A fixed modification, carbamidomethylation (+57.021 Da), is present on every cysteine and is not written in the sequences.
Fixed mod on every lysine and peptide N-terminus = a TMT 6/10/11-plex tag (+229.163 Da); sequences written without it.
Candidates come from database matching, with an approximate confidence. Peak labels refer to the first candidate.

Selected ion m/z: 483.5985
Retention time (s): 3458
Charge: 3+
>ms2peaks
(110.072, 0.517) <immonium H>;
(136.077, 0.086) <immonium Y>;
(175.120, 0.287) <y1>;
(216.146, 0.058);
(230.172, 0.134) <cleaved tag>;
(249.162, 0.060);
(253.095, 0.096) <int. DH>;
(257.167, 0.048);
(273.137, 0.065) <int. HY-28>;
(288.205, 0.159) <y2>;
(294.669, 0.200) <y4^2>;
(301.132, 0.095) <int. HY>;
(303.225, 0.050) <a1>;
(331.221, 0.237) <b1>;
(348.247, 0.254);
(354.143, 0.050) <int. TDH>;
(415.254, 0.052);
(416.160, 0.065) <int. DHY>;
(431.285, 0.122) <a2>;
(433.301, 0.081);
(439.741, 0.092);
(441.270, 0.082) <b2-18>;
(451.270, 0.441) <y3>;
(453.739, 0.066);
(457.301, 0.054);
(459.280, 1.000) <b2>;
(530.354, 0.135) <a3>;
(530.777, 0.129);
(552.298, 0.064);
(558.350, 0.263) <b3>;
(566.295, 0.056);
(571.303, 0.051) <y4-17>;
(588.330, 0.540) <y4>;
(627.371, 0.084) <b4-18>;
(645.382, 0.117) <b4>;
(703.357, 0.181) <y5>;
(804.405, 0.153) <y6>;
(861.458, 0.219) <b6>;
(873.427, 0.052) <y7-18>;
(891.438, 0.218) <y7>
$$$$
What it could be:
#1 TQVSTDHYLR (high, 99%)
Modified residues: only the fixed ones
Elemental formula: C60[13C]4H102N17[15N]O20
Share of listed intensity explained: 85%
Cleavages seen: 9 of 9
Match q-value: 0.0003
From protein: Dockerin type 1 (Dhaf_2307, B8FTA4)
Residues: 453-462
Species: Desulfitobacterium hafniense
Measured neutral mass: 1447.774 Da
Residues whose order the peaks leave open: none

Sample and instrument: The sample was sourced from Desulfitobacterium hafniense DCB-2. Recorded for this sample: strain: DCB-2; material: cells; extract: OFF-Gel peptide fraction; fraction: 10. Digestion of the proteins employed trypsin. The peptide ions were fragmented by HCD; the mass spectrometer was Orbitrap Fusion Lumos.